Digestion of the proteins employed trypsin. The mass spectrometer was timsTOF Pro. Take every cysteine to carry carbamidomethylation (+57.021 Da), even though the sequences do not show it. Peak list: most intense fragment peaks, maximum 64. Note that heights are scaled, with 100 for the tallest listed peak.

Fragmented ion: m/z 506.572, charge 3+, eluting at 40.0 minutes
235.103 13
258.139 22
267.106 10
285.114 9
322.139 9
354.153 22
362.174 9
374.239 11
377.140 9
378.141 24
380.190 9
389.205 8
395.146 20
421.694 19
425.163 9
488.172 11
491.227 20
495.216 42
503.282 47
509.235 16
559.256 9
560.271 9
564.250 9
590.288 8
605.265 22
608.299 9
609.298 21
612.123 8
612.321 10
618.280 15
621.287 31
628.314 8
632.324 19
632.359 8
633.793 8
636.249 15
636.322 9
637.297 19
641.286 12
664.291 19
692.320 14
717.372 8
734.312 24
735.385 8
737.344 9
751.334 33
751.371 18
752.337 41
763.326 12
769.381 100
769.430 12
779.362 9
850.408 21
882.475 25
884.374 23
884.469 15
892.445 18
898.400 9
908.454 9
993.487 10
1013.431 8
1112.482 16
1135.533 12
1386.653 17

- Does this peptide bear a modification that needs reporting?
  Modifications to report: none.

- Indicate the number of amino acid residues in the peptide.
  A total of 12 residues.

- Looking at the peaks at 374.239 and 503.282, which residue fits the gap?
  Here the gap is 129.043, a match for glutamate (E) with its residue mass of 129.043.

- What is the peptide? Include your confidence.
  MDFNQIHEEVQK
Probability: 0.99

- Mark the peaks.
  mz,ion
374.239,y3
380.190,int. IHE
495.216,int. HEEV
503.282,y4
509.235,int. IHEE
632.324,y5
636.249,b5
636.322,y10^2+
751.371,y6-H2O
769.381,y6
882.475,y7
993.487,y8-NH3
1386.653,y11

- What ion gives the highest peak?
  Peak at m/z 769.381, assigned y6: the last 6 residues (HEEVQK), charge 1+.

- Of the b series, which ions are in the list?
  b5.